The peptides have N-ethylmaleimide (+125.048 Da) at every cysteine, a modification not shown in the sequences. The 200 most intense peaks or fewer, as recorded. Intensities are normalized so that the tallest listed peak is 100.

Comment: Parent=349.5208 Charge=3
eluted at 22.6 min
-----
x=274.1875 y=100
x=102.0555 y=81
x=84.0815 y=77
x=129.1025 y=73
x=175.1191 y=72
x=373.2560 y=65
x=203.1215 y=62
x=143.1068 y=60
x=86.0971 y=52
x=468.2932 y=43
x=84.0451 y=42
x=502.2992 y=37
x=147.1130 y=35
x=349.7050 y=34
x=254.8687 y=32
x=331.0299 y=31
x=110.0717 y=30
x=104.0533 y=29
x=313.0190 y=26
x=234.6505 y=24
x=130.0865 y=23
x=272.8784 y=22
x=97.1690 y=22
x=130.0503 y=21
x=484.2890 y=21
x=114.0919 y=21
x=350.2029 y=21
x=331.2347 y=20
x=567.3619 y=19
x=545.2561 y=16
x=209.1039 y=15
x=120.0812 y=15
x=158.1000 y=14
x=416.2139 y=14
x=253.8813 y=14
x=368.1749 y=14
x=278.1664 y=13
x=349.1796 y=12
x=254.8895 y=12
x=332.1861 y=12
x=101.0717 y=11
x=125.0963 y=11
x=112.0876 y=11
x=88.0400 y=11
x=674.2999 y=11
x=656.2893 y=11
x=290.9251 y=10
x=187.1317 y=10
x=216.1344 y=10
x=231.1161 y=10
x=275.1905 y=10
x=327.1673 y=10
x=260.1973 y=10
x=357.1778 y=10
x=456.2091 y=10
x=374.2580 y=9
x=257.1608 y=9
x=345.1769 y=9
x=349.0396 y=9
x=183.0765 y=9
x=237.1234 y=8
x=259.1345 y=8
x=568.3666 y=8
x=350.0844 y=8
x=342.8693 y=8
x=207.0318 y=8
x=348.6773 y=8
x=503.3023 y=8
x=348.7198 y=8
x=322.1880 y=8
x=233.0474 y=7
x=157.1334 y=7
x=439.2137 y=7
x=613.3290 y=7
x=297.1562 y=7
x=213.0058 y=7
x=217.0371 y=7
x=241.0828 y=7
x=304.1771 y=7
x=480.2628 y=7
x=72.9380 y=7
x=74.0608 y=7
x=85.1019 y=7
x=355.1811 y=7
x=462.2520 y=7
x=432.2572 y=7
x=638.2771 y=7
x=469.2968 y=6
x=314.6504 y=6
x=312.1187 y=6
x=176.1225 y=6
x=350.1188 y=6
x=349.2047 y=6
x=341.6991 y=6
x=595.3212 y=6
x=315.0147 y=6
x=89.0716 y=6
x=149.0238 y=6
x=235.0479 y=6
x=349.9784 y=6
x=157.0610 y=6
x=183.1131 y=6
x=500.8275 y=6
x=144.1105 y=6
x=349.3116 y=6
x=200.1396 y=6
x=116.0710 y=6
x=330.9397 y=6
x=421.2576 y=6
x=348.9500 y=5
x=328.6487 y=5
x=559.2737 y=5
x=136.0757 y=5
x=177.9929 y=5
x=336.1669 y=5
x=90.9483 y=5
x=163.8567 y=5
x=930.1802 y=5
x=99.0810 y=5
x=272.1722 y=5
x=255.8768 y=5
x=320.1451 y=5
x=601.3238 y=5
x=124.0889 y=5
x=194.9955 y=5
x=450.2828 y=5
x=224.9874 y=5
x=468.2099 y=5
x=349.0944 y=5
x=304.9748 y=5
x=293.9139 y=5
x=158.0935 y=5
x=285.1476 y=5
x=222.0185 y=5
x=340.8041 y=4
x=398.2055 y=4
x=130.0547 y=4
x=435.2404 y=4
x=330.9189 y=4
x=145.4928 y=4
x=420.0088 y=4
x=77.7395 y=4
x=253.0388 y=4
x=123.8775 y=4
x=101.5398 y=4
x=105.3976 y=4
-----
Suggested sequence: SKEAEEVVR (0.99)
Modified residues: none
Elemental formula: C43H75N13O17
Calculated mass: 1045.5404 Da
Precursor error: +0.2 ppm
Explained intensity: 33%
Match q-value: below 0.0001
Protein match: E3 ubiquitin-protein ligase hyd (hyd, P51592)
Taxon: Drosophila melanogaster
Stretches of unproven order: none
Ions assigned: 175.1191 = y1; 274.1875 = y2; 373.2560 = y3; 187.1317 = y3(2+); 502.2992 = y4; 480.2628 = y8(2+); 216.1344 = b2; 345.1769 = b3; 416.2139 = b4; 545.2561 = b5; 674.2999 = b6; 158.0935 = y1-NH3; 257.1608 = y2-NH3; 484.2890 = y4-H2O; 613.3290 = y5-H2O; 327.1673 = b3-H2O; 398.2055 = b4-H2O; 656.2893 = b6-H2O; 328.6487 = b6-H2O(2+); 84.0451 = imm(E-H2O); 84.0815 = imm(K-NH3); 102.0555 = imm(E); 112.0876 = imm(R-NH3); 176.1225 = y1 M+1; 275.1905 = y2 M+1; 374.2580 = y3 M+1; 503.3023 = y4 M+1

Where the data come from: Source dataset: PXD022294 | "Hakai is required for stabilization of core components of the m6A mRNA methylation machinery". Sample origin: Drosophila melanogaster. Sample details: strain: S2R+; material: cells; genotype: control knockdown (lacZ dsRNA). Proteolysis: trypsin. Instrument = Q Exactive Plus; fragmentation = HCD.